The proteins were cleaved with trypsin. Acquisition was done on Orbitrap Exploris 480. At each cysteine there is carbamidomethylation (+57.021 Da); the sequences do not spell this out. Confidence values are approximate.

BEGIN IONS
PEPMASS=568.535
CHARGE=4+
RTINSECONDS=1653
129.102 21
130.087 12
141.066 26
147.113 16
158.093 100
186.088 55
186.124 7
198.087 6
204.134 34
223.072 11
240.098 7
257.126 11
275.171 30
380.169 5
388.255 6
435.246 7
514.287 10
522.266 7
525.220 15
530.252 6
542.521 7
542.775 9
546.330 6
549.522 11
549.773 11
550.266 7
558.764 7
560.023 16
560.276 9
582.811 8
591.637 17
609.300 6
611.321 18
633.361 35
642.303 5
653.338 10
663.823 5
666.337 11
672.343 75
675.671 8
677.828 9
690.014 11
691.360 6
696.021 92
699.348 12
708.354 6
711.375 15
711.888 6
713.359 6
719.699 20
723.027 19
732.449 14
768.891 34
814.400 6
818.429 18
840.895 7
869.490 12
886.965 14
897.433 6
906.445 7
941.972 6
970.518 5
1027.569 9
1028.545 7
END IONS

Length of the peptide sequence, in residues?
The peptide has 24 residues.

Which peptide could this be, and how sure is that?
NAAGGQHVDSIGHGTHVSGTIAGK
ID confidence: very high

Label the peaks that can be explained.
147.113 y1, 204.134 y2, 275.171 y3, 388.255 y4, 546.330 y6, 633.361 y7, 869.490 y9, 435.246 y9^2+, 970.518 y10, 1027.569 y11, 514.287 y11^2+, 582.811 y12^2+, 611.321 y13^2+, 711.375 y15^2+, 768.891 y16^2+, 818.429 y17^2+, 886.965 y18^2+, 591.637 y18^3+, 653.338 y20^3+, 672.343 y21^3+, 696.021 y22^3+, 522.266 y22^4+, 719.699 y23^3+, 186.088 b2, 257.126 b3, 666.337 b21^3+, 690.014 b22^3+, 129.102 y1-H2O, 130.087 y1-NH3, 186.124 y2-H2O, 941.972 y19-H2O^2+, 240.098 b3-NH3, 642.303 b14-H2O^2+, 158.093 a2, 380.169 int GGQH